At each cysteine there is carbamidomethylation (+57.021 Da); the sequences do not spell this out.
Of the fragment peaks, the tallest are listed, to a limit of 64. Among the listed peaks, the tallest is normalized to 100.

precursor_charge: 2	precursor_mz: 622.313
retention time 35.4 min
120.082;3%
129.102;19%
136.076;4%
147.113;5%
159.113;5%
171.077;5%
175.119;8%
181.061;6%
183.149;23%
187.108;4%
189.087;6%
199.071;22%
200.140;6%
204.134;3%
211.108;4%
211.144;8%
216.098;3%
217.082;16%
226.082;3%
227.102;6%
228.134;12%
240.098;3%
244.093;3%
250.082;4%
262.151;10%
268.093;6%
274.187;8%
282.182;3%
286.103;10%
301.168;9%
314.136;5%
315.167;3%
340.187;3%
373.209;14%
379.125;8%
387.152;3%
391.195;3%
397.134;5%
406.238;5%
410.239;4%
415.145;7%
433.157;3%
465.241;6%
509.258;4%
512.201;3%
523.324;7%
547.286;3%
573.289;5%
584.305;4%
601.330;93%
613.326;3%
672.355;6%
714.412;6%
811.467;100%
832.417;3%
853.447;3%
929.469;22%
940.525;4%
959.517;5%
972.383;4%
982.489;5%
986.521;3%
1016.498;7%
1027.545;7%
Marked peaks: y1 at 175.119, y2 at 262.151, y3 at 391.195, y5 at 601.330, y5^2+ at 301.168, y6 at 714.412, y7 at 811.467, y7^2+ at 406.238, y9 at 1027.545, b2 at 217.082, b4 at 433.157, y5-NH3 at 584.305, b2-H2O at 199.071, b3-H2O at 286.103, b4-H2O at 415.145, b5-H2O at 512.201, a2 at 189.087, int. PI-CO at 183.149, int. PI at 211.144, int. EP at 227.102, int. SEP at 314.136, int. EPI at 340.187
Leading candidate: ESSEPIPLESR, probability 99%
Protein: Alpha-S1-casein (CSN1S1, P47710)
Residues: 32-42
Measured neutral mass: 1242.611 Da
Order not fixed by the main ion series: E1-S2, S3-E4, P7-L8

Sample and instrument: Taxon: Homo sapiens. Fragmentation method: HCD.